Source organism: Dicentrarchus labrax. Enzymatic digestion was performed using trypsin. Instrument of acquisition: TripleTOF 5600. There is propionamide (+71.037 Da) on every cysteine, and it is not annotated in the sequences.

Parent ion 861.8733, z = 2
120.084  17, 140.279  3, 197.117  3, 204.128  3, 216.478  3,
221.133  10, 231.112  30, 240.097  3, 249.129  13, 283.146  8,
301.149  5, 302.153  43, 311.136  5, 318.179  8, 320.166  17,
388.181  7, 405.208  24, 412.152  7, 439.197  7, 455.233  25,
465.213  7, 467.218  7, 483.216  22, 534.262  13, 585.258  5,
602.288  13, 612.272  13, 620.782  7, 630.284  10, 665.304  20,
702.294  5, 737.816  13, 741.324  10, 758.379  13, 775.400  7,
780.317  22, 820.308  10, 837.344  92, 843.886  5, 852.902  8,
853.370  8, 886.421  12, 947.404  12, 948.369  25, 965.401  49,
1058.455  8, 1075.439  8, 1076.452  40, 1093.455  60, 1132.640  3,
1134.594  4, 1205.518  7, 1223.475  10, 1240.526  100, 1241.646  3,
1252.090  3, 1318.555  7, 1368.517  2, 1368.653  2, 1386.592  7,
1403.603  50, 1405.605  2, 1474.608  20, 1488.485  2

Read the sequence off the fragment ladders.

The precursor at m/z 861.8733 with charge 2+ has a neutral mass of 1721.732 Da.

Here is the y series, read from the C-terminus and starting from water plus a proton (19.018):
y(n) 318.179: +299.161 = a gap (could be L/I + W, in either order)
y(n) 405.208: +87.029 = S
y(n) 534.262: +129.054 = E
y(n) 665.304: +131.042 = M
y(n) 780.317: +115.013 = D
y(n) 837.344: +57.027 = G
y(n) 965.401: +128.057 = Q
y(n) 1093.455: +128.054 = Q
y(n) 1240.526: +147.071 = F
y(n) 1403.603: +163.077 = Y
From the final y ion to the full peptide (MH+): 319.14 = a stretch of undetermined residues

For the b series, read from the N-terminus and start from a proton (1.007):
b(n) 320.166: +319.159 = a gap (could be R + Y, in either order)
b(n) 483.216: +163.050 = Y
b(n) 630.284: +147.068 = F
b(n) 886.421: +256.137 = a gap (could be K + Q, or Q + Q, in either order)
b(n) 1058.455: +172.034 = a gap (could be D + G, in either order)
b(n) 1318.555: +260.100 = a gap (could be E + M, or L/I + M(+15.99), or P + Y, in either order)

So far the sequence reads [319.159]YFQQGDMES[299.161], with masses in place of the unread parts.

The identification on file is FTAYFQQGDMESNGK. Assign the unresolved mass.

FTA weighs 319.153, for the gap of 319.159.
NGK weighs 299.159, for the gap of 299.161.
Peptide mass: 1721.736 Da (calculated).

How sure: 0.99
Fragment matches: 120.08 immonium F, 231.11 b2-H2O, 283.15 internal YF-CO, 301.15 y3-NH3, 302.15 b3-H2O, 311.14 internal YF, 318.18 y3, 320.17 b3, 388.18 y4-NH3, 405.21 y4, 439.20 internal YFQ, 465.21 b4-H2O, 483.22 b4, 534.26 y5, 612.27 b5-H2O, 630.28 b5, 665.30 y6, 702.29 y12²⁺, 737.82 y13²⁺, 741.32 b6-NH3, 780.32 y7, 820.31 y8-NH3, 837.34 y8, 853.37 p-NH3²⁺, 886.42 b7, 947.40 y9-H2O, 948.37 y9-NH3, 965.40 y9, 1058.46 b9, 1075.44 y10-H2O, 1076.45 y10-NH3, 1093.46 y10, 1240.53 y11, 1318.56 b11, 1403.60 y12, 1474.61 y13